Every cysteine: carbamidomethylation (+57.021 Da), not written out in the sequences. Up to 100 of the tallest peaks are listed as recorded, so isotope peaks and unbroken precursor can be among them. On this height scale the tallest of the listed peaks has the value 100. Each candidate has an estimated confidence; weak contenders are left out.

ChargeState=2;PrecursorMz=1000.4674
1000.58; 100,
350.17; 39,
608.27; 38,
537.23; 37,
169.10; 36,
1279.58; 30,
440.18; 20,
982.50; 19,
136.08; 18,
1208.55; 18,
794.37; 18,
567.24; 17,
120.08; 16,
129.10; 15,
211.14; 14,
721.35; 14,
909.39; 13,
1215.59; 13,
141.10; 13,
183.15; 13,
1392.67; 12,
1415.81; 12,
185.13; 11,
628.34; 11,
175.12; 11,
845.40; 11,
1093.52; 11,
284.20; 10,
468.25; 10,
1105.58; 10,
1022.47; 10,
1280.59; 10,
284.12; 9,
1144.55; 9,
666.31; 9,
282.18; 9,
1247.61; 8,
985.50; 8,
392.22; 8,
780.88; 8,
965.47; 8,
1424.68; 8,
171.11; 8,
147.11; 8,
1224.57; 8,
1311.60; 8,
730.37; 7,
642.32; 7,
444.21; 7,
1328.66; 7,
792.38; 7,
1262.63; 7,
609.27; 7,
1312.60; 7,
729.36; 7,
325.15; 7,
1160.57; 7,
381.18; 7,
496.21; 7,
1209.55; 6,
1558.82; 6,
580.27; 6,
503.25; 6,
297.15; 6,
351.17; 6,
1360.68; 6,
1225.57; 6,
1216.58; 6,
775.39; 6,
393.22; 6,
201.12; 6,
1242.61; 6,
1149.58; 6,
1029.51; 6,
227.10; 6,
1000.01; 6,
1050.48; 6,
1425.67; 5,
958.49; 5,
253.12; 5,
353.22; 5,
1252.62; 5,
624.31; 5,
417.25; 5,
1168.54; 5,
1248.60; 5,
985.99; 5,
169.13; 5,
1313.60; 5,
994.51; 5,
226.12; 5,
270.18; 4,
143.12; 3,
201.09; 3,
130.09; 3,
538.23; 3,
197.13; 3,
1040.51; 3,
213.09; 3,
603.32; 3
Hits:
1. [Gln->pyro-Glu]-QNVDPALADALDGAVADM[Oxidation]SK 99%
Mods: cyclisation to pyroglutamate on the N-terminus and oxidation on M18 | Chemical formula: C83H134N22O33S | Precursor error: -0.1 ppm | Intensity explained: 41% | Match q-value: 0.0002 | Measured neutral mass: 1998.920 Da | Residues the ladder does not order: Q1-V3, G13-A14, M18-S19
Marked peaks: y_1-18 129.10; y_1-17 130.09; y_1 147.11; internal PAL 282.18; internal DPA 284.12; a_3 297.15; b_3 325.15; internal PALA 353.22; y_3 381.18; b_4 440.18; internal PALAD 468.25; y_4 496.21; y_5-64 503.25; b_5 537.23; b_5+i 538.23; y_5 567.24; a_6 580.27; b_6 608.27; b_6+i 609.27; y_6 666.31; b_7 721.35; y_8-64 730.37; y_16(2+) 780.88; b_8 792.38; y_8 794.37; y_9-64 845.40; y_9 909.39; y_10-64 958.49; y_10 1022.47; y_11-64 1029.51; y_11 1093.52; y_12-64 1144.55; y_12 1208.55; y_12+i 1209.55; y_13 1279.58; y_13+i 1280.59; y_14-64 1328.66; y_14 1392.67

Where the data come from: Digestion protease: trypsin. Fragment ions were generated by HCD.